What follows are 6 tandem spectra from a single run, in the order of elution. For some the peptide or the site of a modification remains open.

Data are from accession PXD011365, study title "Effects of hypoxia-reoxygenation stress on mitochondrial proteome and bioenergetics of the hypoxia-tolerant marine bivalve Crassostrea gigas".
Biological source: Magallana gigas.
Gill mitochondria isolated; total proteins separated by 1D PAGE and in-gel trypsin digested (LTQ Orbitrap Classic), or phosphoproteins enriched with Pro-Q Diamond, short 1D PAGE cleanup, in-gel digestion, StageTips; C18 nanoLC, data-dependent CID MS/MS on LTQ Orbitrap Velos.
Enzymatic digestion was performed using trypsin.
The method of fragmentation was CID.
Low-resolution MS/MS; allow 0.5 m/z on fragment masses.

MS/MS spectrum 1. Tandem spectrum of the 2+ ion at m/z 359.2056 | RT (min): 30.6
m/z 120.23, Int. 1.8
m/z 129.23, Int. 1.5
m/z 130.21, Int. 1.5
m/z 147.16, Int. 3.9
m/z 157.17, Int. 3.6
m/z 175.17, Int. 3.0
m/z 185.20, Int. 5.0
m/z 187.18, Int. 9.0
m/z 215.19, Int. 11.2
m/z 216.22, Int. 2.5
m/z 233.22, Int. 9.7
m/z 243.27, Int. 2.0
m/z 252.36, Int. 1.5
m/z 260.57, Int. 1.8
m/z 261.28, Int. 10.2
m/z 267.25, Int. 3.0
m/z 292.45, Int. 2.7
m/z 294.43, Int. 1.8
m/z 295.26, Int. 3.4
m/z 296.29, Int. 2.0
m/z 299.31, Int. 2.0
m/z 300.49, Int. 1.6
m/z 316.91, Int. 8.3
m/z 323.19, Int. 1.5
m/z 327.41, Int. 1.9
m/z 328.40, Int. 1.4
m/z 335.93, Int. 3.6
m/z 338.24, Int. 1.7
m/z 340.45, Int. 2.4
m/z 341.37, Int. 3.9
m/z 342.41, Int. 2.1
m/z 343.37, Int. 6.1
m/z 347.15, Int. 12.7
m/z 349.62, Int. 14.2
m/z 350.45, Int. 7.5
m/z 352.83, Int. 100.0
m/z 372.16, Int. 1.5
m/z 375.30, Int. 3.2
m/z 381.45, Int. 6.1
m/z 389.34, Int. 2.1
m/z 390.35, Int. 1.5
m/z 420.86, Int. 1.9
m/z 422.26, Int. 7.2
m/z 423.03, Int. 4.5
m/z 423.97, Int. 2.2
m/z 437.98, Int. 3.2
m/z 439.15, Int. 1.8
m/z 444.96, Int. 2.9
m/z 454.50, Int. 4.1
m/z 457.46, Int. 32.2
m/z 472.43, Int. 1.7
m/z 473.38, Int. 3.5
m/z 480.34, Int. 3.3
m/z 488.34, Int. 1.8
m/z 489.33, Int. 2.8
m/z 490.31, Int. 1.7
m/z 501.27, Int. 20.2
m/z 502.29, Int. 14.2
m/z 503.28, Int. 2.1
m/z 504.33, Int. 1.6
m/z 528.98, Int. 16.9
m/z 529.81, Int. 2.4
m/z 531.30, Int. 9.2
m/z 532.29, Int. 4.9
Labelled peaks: -
Candidate sequences: no confident match

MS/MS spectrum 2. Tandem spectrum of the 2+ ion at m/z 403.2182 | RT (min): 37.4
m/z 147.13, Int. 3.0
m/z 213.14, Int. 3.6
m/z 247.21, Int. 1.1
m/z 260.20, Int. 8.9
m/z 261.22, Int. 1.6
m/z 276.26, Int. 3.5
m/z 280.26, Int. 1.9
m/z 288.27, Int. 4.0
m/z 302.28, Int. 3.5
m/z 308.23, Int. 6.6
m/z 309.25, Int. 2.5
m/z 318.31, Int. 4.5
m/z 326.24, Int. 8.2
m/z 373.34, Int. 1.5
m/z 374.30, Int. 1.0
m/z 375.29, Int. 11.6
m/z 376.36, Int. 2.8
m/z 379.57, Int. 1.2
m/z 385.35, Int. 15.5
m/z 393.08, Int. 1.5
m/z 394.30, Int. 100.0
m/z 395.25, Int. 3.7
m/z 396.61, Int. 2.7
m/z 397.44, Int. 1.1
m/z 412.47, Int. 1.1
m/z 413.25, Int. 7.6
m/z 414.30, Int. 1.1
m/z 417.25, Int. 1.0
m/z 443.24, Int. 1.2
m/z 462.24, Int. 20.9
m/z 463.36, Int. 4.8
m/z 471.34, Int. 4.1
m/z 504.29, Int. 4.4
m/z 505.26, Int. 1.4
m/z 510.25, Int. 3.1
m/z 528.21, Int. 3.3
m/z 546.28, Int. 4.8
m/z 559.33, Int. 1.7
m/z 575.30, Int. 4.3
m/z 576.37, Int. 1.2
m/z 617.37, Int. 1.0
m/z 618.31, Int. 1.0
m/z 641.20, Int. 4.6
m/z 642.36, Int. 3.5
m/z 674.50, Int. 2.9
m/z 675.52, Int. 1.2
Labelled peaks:
y1 147.13
y2 260.20
y3 375.29
y4 462.24
y5 575.30
y5^2+ 288.27
b5 546.28
b2-18 213.14
b3-18 326.24
b4-18 413.25
b5-18 528.21
p-18^2+ 394.30
y3 isotope 376.36
b4-18 isotope 414.30
y4 isotope 463.36
y5 isotope 576.37
Candidate sequences:
- ETLSDIK [probable]

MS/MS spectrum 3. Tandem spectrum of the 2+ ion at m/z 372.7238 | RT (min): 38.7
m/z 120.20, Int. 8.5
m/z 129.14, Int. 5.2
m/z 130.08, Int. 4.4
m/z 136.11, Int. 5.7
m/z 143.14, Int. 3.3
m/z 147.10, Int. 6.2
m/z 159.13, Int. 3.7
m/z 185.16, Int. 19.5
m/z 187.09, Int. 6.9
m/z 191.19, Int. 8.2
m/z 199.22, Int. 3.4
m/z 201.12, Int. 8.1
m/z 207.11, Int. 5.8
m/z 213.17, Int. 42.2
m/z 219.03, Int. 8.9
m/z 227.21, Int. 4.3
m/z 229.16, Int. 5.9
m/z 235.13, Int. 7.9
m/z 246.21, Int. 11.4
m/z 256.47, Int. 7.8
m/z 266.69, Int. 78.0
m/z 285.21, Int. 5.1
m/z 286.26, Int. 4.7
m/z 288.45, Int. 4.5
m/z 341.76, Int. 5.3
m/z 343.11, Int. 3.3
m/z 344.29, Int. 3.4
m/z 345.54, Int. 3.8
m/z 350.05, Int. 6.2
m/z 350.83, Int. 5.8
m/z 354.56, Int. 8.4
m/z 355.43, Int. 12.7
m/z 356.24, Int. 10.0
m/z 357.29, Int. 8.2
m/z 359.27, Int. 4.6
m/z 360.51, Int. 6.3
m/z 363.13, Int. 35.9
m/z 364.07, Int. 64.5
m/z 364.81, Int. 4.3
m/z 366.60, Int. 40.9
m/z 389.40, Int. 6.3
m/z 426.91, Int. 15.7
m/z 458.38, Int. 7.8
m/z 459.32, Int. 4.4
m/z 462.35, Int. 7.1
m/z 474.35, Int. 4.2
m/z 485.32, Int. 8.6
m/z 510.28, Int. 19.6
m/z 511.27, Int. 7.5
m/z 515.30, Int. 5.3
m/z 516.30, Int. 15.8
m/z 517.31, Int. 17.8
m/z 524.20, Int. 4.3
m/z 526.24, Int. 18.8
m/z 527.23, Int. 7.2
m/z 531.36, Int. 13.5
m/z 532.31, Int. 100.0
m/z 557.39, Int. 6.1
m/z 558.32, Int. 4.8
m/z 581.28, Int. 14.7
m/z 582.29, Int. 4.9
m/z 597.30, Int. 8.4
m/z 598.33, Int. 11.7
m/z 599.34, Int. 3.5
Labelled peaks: -
Candidate sequences: no confident match

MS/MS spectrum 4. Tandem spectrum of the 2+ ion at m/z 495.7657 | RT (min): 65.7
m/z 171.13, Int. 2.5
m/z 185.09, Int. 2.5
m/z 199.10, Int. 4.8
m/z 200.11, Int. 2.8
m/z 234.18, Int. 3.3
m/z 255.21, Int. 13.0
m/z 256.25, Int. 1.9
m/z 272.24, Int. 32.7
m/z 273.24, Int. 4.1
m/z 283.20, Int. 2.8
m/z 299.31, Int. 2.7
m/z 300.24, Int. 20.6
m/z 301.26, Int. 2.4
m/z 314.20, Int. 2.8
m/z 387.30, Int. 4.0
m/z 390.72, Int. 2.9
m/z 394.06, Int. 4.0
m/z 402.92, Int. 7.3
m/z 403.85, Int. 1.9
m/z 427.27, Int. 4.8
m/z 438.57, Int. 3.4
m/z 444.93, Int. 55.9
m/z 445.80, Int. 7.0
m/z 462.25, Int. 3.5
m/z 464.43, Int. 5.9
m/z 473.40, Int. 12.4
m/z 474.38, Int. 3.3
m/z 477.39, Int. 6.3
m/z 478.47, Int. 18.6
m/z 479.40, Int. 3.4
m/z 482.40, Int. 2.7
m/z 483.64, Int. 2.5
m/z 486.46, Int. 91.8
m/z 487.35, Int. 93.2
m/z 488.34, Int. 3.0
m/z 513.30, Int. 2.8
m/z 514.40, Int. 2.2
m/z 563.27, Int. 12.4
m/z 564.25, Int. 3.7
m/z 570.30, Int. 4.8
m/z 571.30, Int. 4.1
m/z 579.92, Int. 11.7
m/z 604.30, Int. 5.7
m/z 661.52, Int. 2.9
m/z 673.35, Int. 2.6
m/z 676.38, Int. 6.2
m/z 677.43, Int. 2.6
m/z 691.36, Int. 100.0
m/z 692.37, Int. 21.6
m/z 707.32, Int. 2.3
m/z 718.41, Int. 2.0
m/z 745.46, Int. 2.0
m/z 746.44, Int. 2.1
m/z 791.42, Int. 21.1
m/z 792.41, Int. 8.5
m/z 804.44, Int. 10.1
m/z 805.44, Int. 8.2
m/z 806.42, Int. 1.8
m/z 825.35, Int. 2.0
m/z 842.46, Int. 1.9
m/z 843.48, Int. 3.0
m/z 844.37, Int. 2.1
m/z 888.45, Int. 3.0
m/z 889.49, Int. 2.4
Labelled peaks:
y2 234.18
y5 604.30
y6 691.36
y7 804.44
b2 300.24
b3 387.30
y6-18 673.35
b4-18 482.40
a2 272.24
p-18^2+ 486.46
y6 isotope 692.37
Candidate sequences:
- WLSIQESK [favoured]

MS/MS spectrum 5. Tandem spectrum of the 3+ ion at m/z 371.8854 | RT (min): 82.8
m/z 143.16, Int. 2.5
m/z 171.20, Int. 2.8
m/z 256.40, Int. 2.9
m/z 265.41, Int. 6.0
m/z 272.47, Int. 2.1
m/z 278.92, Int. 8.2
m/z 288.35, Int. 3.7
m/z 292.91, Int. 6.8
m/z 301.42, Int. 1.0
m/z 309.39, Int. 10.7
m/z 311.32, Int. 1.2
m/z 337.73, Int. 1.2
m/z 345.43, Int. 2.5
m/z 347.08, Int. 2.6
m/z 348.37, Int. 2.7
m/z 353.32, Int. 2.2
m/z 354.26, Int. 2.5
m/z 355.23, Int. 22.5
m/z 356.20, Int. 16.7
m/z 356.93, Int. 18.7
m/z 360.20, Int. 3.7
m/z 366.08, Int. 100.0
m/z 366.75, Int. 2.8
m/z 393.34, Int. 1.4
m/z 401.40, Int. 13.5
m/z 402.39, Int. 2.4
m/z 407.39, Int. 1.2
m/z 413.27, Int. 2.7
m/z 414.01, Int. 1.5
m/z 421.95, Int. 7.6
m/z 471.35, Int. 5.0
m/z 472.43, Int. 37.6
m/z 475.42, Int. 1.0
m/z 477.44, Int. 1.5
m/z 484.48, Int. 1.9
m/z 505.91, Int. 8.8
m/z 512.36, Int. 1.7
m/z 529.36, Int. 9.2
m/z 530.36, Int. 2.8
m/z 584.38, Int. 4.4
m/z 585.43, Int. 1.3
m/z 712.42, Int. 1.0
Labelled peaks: -
Candidate sequences: unidentified

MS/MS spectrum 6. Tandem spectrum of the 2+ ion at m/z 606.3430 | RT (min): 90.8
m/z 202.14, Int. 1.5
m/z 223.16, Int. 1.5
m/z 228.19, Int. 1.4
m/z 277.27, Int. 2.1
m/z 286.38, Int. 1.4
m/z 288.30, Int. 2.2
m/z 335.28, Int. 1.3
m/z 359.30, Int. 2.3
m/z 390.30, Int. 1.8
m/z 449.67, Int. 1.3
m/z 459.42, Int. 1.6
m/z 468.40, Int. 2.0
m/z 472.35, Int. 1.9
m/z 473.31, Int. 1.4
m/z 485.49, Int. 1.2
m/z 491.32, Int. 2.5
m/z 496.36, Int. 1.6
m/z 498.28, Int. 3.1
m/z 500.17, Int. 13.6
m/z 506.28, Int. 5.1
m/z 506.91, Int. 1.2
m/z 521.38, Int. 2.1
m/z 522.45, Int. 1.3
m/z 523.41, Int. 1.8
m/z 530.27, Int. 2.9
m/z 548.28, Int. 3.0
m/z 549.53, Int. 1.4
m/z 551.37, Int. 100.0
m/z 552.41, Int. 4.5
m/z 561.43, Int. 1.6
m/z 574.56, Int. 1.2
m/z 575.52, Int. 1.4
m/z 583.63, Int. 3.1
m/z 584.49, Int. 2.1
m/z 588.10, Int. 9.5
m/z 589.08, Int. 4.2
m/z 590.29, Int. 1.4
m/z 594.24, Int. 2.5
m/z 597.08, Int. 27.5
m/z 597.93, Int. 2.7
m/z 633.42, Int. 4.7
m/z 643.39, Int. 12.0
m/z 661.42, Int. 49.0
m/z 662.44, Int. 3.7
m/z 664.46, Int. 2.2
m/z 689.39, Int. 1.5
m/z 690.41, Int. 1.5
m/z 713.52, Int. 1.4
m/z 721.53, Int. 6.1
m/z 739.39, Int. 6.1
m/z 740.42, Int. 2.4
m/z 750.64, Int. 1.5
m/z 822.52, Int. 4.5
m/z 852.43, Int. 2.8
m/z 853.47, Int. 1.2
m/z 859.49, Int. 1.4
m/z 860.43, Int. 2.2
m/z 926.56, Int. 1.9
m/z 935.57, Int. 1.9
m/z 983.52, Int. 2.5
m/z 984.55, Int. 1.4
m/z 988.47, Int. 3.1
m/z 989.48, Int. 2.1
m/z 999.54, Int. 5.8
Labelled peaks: -
Candidate sequences: unknown